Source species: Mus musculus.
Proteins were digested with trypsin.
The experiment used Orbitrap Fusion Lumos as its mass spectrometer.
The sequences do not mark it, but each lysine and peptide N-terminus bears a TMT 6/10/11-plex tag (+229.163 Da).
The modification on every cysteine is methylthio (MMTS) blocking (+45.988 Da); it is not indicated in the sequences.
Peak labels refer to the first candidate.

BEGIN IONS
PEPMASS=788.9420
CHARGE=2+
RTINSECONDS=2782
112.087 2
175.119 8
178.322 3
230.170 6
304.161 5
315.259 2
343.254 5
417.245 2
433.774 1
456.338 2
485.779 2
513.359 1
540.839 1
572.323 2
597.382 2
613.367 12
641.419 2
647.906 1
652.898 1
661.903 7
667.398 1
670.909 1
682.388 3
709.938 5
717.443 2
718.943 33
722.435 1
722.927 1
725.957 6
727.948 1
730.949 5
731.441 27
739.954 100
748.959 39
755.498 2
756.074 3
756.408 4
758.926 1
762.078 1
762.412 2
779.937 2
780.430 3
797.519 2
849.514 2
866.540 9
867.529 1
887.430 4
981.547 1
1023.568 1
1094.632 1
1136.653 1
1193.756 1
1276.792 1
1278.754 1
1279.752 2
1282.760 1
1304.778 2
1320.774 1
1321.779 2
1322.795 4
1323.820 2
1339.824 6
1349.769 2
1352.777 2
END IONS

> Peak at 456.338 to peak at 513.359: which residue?
Observed 57.021, residue mass 57.021, matched to glycine (G).

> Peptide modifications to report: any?
The answer is yes: phosphorylation on S6.

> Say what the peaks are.
175.12 is y1, 304.16 is y2, 417.25 is y3, 613.37 is y5, 343.25 is b1, 456.34 is b2, 513.36 is b3, 641.42 is b4, 797.52 is b5, 682.39 is y6-98, 1023.57 is y9-98, 1136.65 is y10-98, 866.54 is b6-98, 433.77 is b6-98(2+), 1304.78 is b10-98, 652.90 is b10-98(2+), 315.26 is a1, 739.95 is precursor-98(2+), 779.94 is precursor-18(2+), 780.43 is precursor-17(2+), 112.09 is imm. R-17, 230.17 is cleaved tag

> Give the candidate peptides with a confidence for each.
1. LLGQRS[Phospho]PVLER [99%]

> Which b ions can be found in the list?
b1, b2, b3, b4 and b5.